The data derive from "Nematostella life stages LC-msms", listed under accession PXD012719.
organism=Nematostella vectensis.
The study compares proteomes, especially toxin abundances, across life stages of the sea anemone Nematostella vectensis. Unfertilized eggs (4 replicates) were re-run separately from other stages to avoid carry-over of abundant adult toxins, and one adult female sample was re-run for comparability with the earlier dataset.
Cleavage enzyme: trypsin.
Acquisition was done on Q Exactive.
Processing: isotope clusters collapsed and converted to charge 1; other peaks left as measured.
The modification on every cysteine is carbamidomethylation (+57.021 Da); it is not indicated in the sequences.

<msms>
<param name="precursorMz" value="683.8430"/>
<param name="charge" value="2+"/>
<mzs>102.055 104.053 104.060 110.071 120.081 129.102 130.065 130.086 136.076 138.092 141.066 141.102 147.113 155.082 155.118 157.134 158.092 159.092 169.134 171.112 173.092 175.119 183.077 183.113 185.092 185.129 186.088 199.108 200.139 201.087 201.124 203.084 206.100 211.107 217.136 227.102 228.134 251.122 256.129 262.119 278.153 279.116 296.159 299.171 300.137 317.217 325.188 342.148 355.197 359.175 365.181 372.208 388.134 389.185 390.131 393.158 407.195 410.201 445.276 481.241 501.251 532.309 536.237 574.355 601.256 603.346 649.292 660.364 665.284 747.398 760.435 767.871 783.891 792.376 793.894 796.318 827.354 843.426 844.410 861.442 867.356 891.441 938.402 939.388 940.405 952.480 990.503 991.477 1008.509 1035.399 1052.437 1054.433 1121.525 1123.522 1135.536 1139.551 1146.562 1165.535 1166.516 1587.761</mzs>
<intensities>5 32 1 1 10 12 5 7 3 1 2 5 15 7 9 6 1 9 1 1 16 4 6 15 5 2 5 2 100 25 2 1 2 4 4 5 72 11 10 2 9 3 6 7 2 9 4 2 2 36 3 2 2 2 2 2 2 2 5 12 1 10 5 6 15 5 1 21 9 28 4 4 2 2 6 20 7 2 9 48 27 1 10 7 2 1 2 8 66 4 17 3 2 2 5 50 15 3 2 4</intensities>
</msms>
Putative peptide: NLMFNSGASQGLK 0.99
Modifications: none
Monoisotopic mass: 1365.6711 Da
Mass error: +0.3 ppm
Matched intensity: 60%
Backbone bonds with an ion: 10 of 12
From protein: Aminotransferase class I/classII large domain-containing protein (NEMVEDRAFT_v1g171781, A7SL40)
Protein positions: 83-95
Neutral mass: 1365.671 Da
Order not shown by the fragments: N1-L2, G11-L12
Peak labels: y1 at 147.113, y3 at 317.217, y4 at 445.276, y5 at 532.309, y6 at 603.346, y7 at 660.364, y8 at 747.398, y9 at 861.442, y10 at 1008.509, y11 at 1139.551, b2 at 228.134, b3 at 359.175, y1-H2O at 129.102, y1-NH3 at 130.086, y9-H2O at 843.426, y9-NH3 at 844.410, y10-H2O at 990.503, y10-NH3 at 991.477, b2-NH3 at 211.107, b3-NH3 at 342.148, a2 at 200.139, QG-CO internal at 158.092, GL internal at 171.112, QG internal at 186.088, MF-CO internal at 251.122, FN internal at 262.119, MF internal at 279.116, QGL internal at 299.171, MFN internal at 393.158, immonium M at 104.053, immonium F at 120.081